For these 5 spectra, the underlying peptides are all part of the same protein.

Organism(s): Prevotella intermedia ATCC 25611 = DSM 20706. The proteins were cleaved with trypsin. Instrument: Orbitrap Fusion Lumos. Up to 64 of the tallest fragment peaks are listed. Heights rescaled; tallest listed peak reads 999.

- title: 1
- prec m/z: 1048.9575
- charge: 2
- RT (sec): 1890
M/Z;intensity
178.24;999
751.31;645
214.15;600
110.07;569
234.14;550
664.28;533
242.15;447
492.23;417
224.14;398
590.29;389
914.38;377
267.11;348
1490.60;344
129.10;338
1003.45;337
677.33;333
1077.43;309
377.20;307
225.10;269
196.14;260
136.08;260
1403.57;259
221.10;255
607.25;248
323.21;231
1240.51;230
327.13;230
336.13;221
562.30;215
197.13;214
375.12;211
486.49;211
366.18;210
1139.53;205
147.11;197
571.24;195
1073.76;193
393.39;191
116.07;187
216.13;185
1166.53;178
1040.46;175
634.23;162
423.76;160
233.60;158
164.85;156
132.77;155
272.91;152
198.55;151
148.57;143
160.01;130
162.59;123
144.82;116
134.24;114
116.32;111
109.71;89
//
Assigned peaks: 147.11 = y1, 234.14 = y2, 377.20 = y3, 492.23 = y4, 607.25 = y5, 664.28 = y6, 751.31 = y7, 914.38 = y8, 1077.43 = y9, 1240.51 = y10, 1403.57 = y11, 1490.60 = y12, 242.15 = b2, 129.10 = y1-H2O, 216.13 = y2-H2O, 224.14 = b2-H2O, 323.21 = b3-H2O, 590.29 = b5-NH3, 677.33 = b6-NH3, 1003.45 = b8-NH3, 214.15 = a2, 225.10 = int. HS, 267.11 = int. EH, 327.13 = int. YY, 366.18 = int. VEH, 375.12 = int. SGDD, 110.07 = imm(H), 136.08 = imm(Y)
Best match: QLVEHSYYYYSGDDE(me)SK (good)

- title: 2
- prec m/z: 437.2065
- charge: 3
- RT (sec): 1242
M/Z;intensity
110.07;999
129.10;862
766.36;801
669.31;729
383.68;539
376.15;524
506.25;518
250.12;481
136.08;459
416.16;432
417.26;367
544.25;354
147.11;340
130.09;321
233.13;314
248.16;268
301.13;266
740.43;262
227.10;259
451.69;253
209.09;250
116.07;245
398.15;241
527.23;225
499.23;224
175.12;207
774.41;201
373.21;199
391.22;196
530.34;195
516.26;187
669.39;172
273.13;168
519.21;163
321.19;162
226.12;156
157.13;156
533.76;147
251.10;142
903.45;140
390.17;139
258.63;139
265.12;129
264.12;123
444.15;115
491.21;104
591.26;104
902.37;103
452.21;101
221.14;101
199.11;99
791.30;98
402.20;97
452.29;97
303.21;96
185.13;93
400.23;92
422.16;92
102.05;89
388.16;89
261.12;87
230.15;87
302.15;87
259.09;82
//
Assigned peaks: 147.11 = y1, 248.16 = y2, 391.22 = y3, 506.25 = y4, 669.31 = y5, 766.36 = y6, 383.68 = y6++, 452.21 = y7++, 591.26 = y9++, 544.25 = b4, 129.10 = y1-H2O, 130.09 = y1-NH3, 230.15 = y2-H2O, 116.07 = y2-NH3++, 373.21 = y3-H2O, 226.12 = b2-H2O, 227.10 = b2-NH3, 390.17 = b3-NH3, 527.23 = b4-NH3, 264.12 = b4-NH3++, 902.37 = b7-NH3, 451.69 = b7-NH3++, 516.26 = a4, 233.13 = int. PY-CO, 259.09 = int. DE(me), 261.12 = int. PY, 273.13 = int. YH-CO, 301.13 = int. YH, 376.15 = int. PYD, 416.16 = int. DYH, 422.16 = int. YDE(me), 519.21 = int. PYDE(me), 110.07 = imm(H), 136.08 = imm(Y)
Best match: KDYHPYDE(me)TK (good)

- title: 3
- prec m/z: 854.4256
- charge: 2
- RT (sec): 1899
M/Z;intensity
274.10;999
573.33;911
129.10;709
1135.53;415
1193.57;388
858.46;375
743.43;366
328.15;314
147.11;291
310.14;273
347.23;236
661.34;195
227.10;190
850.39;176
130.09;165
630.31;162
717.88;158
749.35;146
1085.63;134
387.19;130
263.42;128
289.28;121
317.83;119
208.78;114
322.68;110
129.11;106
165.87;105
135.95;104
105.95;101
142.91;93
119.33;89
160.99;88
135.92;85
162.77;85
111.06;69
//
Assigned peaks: 147.11 = y1, 347.23 = y3, 573.33 = y5, 743.43 = y7, 858.46 = y8, 1193.57 = y11, 661.34 = y12++, 717.88 = y13++, 274.10 = b3, 387.19 = b4, 630.31 = b6, 850.39 = b8, 1135.53 = b11, 129.10 = y1-H2O, 130.09 = y1-NH3, 227.10 = int. PE, 310.14 = int. PET-H2O, 328.15 = int. PET
Best match: TGDLKDGYN(deam)GLPETVK (firm)

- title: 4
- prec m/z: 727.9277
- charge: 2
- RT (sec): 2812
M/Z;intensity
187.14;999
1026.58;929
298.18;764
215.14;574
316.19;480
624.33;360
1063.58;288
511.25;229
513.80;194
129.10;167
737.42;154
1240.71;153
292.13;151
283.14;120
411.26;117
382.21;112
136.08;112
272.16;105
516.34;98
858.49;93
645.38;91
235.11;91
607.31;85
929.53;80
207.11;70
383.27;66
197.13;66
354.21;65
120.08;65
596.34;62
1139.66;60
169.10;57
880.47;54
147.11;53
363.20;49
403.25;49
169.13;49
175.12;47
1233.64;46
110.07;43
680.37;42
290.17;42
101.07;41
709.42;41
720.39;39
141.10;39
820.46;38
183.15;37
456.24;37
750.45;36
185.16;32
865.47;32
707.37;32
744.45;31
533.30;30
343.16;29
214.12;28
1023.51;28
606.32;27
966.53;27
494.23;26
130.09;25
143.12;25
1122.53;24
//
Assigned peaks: 147.11 = y1, 290.17 = y2, 403.25 = y3, 516.34 = y4, 645.38 = y5, 744.45 = y6, 858.49 = y7, 929.53 = y8, 1026.58 = y9, 513.80 = y9++, 1139.66 = y10, 1240.71 = y11, 215.14 = b2, 316.19 = b3, 129.10 = y1-H2O, 130.09 = y1-NH3, 272.16 = y2-H2O, 197.13 = b2-H2O, 298.18 = b3-H2O, 411.26 = b4-H2O, 187.14 = a2, 141.10 = int. PA-CO, 169.10 = int. PA, 214.12 = int. NV, 283.14 = int. PAN, 343.16 = int. NVE, 382.21 = int. PANV, 456.24 = int. NVEL, 511.25 = int. PANVE, 624.33 = int. PANVEL
Best match: TITIPANVELIE(me)K (good)

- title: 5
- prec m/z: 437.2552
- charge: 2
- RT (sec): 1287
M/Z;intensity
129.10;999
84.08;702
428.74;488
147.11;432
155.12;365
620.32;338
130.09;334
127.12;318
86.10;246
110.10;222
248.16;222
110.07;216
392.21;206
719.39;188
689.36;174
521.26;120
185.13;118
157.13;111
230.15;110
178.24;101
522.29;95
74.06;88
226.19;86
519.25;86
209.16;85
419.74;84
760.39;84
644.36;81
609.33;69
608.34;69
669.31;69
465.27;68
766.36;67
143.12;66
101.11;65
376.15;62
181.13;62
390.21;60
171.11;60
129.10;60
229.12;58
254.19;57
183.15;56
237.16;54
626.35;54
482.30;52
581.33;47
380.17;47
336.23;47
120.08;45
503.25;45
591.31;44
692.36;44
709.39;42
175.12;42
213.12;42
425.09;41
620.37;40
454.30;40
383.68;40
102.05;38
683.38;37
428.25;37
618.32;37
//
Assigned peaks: 147.11 = y1, 248.16 = y2, 392.21 = y4, 521.26 = y5, 620.32 = y6, 719.39 = y7, 155.12 = b1, 254.19 = b2, 482.30 = b4, 626.35 = b6, 129.10 = y1-H2O, 130.09 = y1-NH3, 230.15 = y2-H2O, 503.25 = y5-H2O, 237.16 = b2-NH3, 336.23 = b3-NH3, 465.27 = b4-NH3, 522.29 = b5-NH3, 608.34 = b6-H2O, 609.33 = b6-NH3, 709.39 = b7-H2O, 127.12 = a1, 226.19 = a2, 454.30 = a4, 428.25 = parent-H2O++, 428.74 = parent-NH3++, 229.12 = int. VE, 74.06 = imm(T), 84.08 = imm(K-NH3), 101.11 = imm(K), 102.05 = imm(E)
Best match: (+26)-KVVEGSTK (good)

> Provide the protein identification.
Uncharacterized protein (CUB97_08005, A0A2D3M5J7).

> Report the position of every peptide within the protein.
TGDLKDGYNGLPETVK (38-53), TITIPANVELIEK (261-273), KDYHPYDETK (321-330), KVVEGSTK (467-474), QLVEHSYYYYSGDDESK (537-553).

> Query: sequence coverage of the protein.
64 of 651 amino acid residues (10%).